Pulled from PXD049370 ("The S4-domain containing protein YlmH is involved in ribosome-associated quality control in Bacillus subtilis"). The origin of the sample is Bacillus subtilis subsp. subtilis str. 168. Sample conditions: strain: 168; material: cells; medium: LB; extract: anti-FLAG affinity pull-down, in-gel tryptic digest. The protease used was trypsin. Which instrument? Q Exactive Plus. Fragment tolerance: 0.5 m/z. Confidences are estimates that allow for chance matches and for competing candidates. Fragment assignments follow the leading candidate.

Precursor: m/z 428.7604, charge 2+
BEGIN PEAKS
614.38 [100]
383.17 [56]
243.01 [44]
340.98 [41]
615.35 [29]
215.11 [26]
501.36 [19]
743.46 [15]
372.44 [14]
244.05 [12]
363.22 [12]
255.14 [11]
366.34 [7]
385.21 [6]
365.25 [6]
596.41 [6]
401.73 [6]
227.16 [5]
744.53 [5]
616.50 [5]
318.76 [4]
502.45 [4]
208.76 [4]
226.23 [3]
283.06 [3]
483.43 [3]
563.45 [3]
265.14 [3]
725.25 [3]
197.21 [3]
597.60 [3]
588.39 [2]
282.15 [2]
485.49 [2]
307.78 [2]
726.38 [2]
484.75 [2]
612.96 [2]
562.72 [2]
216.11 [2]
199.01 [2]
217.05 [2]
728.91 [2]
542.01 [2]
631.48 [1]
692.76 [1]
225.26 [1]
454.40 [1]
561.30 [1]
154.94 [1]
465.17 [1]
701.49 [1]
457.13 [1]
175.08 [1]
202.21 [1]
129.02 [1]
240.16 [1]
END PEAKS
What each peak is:
ion	m/z
y(4)	501.36
y(5)	614.38
y(6)	743.46
b(2)	243.01
y(2)-NH3	227.16
y(4)-H2O	483.43
y(6)-H2O^2	363.22
a(2)	215.11
y(3) or y(6)^2	372.44
y(4)+i	502.45
y(5)+i	615.35
y(6)+i	744.53
Proposed sequence: IEIEKPK 99%
PTMs: none
Chemical formula: C39H69N9O12
Monoisotopic mass: 855.5066 Da
Share of listed intensity explained: 55%
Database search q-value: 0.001
From protein: DNA-directed RNA polymerase subunit alpha (rpoA, P20429)
Residues: 2-8
Order not shown by the fragments: E4-K7